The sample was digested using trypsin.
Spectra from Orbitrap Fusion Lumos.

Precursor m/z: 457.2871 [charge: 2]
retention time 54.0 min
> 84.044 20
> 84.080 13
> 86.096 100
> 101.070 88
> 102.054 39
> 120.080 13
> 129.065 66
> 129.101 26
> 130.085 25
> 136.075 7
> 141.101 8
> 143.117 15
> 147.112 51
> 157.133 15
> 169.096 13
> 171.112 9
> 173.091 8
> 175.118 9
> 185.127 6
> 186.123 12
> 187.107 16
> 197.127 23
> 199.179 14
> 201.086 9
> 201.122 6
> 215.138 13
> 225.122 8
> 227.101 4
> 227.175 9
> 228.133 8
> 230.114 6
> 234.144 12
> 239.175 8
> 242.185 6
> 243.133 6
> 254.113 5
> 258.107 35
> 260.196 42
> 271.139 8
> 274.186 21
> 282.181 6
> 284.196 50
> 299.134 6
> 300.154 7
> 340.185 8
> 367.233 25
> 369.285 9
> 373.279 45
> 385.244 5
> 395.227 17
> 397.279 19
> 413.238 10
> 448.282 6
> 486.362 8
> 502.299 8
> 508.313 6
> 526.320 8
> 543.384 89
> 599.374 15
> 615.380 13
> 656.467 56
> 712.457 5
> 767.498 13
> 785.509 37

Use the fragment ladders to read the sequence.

The precursor m/z of 457.2871 at charge 2+ translates to a neutral mass of 912.560 Da.

Reading the y ions from the C-terminus, with water plus a proton (19.018) as the start:
y1 147.112: +128.094 = K
y2 260.196: +113.084 = L/I
y3 373.279: +113.083 = L/I
y4 486.362: +113.083 = L/I
y5 543.384: +57.022 = G
y6 656.467: +113.083 = L/I
y7 785.509: +129.042 = E
Difference between MH+ and the last y ion: 128.06 = tentatively Q, or A + G, order unknown

From a start of one proton (1.007), the b ions read from the N-terminal end:
b 129.065: +128.058 = tentatively Q, or A + G, order unknown
b 258.107: +129.042 = E

Sequence with mass gaps: <128.058>ELGLLLK. Each L may be isoleucine.

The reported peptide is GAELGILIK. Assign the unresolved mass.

Gap 128.058 -> GA (128.059)
Peptide mass: 912.564 Da (calculated).

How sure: 99%
Peaks accounted for: 86.096 imm. L/I, 543.384 y5, 101.070 a2, 129.065 b2, 656.467 y6, 147.112 y1, 284.196 LGI internal, 373.279 y3, 260.196 y2, 102.054 imm. E, 785.509 y7, 258.107 b3, 129.101 y1-H2O, 130.085 y1-NH3, 84.044 imm. E-H2O, 397.279 LGIL internal, 143.117 LG-CO internal, 199.179 IL-CO internal, 215.138 EL-CO internal, 767.498 y7-H2O, 84.080 imm. K-NH3, 413.238 ELGI internal, 227.175 IL internal, 171.112 LG internal, 201.086 AE internal, 173.091 AE-CO internal, 225.122 EL-H2O internal, 486.362 y4, 300.154 ELG internal, 243.133 EL internal, 242.185 y2-H2O, 448.282 precursor-H2O(2+), 230.114 a3